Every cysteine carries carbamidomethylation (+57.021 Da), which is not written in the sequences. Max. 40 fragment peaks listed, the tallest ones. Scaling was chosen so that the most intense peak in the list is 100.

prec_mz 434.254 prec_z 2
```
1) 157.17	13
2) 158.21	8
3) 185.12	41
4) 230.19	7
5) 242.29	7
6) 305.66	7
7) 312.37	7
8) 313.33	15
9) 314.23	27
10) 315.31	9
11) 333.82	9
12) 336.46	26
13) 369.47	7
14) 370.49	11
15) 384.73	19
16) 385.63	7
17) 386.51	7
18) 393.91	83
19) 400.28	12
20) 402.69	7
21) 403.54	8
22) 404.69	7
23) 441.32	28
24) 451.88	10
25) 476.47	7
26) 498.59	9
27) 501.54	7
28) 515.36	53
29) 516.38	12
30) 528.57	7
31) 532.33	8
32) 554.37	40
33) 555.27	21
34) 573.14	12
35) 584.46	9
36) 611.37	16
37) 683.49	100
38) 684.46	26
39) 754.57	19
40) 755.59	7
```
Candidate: IAELQQR[+10.0083]
How sure: firm
PTMs: a heavy SILAC label on R7 | Formula: C30[13C]6H64N8[15N]4O12 | Explained intensity: 43% | Protein's organism: Mus musculus | Residues whose order the peaks leave open: Q6-R7
Peak annotations: 683.49 is y5+ | 185.12 is y1+ or b2+ | 554.37 is y4+ | 441.32 is y3+ | 314.23 is b3+ | 684.46 is y5+ M+1 | 754.57 is y6+ | 313.33 is y2+ | 157.17 is a2+ | 755.59 is y6+ M+1

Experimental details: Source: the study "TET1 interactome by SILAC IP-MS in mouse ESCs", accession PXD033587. Origin (species): Mus musculus. Conditions of this sample: material: embryonic stem cells; silac mix: empty vector IP (light) vs Tet1 FLAG IP (heavy). Cleaved with trypsin. MS2 spectra: CID, acquired on LTQ Orbitrap Velos. Low-resolution MS/MS; allow 0.5 m/z on fragment masses.